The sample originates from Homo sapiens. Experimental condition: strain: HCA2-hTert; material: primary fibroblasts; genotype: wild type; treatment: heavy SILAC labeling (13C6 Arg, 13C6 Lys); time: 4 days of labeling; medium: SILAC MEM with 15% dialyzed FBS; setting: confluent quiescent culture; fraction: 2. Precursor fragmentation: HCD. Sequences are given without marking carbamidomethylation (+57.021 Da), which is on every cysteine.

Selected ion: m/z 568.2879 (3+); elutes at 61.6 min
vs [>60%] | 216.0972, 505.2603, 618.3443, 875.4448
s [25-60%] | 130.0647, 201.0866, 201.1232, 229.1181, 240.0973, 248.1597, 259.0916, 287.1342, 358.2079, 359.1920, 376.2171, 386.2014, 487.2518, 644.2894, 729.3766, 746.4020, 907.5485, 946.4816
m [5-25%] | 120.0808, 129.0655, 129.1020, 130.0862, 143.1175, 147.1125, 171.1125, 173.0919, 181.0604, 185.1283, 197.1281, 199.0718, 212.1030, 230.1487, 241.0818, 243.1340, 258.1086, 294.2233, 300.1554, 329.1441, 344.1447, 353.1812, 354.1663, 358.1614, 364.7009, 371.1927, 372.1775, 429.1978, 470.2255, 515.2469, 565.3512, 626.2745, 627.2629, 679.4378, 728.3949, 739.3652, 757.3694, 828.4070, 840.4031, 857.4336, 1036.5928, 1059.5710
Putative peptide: SQAVEELAEQLEQTK (0.99)
PTMs: none
Chemical formula: C71H119N19O29
Monoisotopic mass: 1701.8421 Da
Protein: Myosin-9 (MYH9, P35579)
Measured neutral mass: 1701.842 Da
Ion assignments:
y1-H2O	129.10
y1-NH3	130.09
internal-AV-CO	143.12
y1	147.11
internal-AV	171.11
internal-AE-CO	173.09
internal-LA	185.13
b2-NH3	199.07
internal-AE	201.09
internal-VE-CO	201.12
b2	216.10
internal-VE	229.12
y2-H2O	230.15
internal-EQ-H2O	240.10
internal-EE-H2O	241.08
internal-EL	243.13
y2	248.16
internal-EQ	258.11
internal-EE	259.09
b3	287.13
internal-AVE	300.16
internal-AEQ	329.14
internal-EQL-H2O	353.18
internal-EEL-H2O	354.17
internal-VEE	358.16
y3-H2O	358.21
y3-NH3	359.19
y6-H2O++	364.70
internal-EQL	371.19
internal-EEL	372.18
y3	376.22
b4	386.20
internal-AVEE	429.20
y4-H2O	487.25
y4	505.26
b5	515.25
y5	618.34
b6-H2O	626.27
b6-NH3	627.26
b6	644.29
y6-H2O	728.39
y6-NH3	729.38
b7-H2O	739.37
y6	746.40
b7	757.37
b8	828.41
y7-H2O	857.43
y7	875.44
y8	946.48
y9	1059.57